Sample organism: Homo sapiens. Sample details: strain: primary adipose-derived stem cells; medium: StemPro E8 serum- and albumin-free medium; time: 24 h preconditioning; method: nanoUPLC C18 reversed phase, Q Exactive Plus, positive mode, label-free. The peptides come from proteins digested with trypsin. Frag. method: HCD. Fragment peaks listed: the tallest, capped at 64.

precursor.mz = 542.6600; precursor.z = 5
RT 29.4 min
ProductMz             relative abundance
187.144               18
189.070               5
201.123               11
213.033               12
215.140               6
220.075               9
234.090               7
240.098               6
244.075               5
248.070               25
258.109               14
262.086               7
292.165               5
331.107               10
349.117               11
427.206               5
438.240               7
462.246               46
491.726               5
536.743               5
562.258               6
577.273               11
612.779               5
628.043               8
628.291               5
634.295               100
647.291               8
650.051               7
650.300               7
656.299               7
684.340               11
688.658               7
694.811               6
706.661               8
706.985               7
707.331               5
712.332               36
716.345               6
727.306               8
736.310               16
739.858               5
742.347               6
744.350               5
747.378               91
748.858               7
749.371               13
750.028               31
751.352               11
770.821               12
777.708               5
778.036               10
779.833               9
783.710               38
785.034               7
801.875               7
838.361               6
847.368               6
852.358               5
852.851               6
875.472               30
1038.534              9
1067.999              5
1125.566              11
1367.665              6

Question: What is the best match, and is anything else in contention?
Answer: ISC[Carbamidomethyl]TIANRC[Carbamidomethyl]HEGGQSYKIGDTWR (confidence 99%)

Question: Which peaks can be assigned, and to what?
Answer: 187.14 is internal TI-CO, 201.12 is b(2), 215.14 is internal TI, 220.08 is internal SC[Carbamidomethyl]-CO, 234.09 is internal C[Carbamidomethyl]T-CO, 244.08 is internal C[Carbamidomethyl]T-H2O, 248.07 is internal SC[Carbamidomethyl], 262.09 is internal C[Carbamidomethyl]T, 292.17 is internal YK, 331.11 is internal SC[Carbamidomethyl]T-H2O, 349.12 is internal SC[Carbamidomethyl]T, 438.24 is y(7)^2, 462.25 is y(3), 577.27 is y(4), 634.30 is y(5), 684.34 is y(12)^2, 688.66 is y(17)^3, 712.33 is y(18)^3, 739.86 is y(13)-H2O^2, 742.35 is b(7)-H2O, 747.38 is y(6), 748.86 is y(13)^2, 875.47 is y(7), 1038.53 is y(8), 1068.00 is y(18)^2, 1125.57 is y(9), 1367.67 is y(12)

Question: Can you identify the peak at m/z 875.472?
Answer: The ion y(7) gives the peak at m/z 875.472; it corresponds to the last 7 residues (KIGDTWR), charge 1+.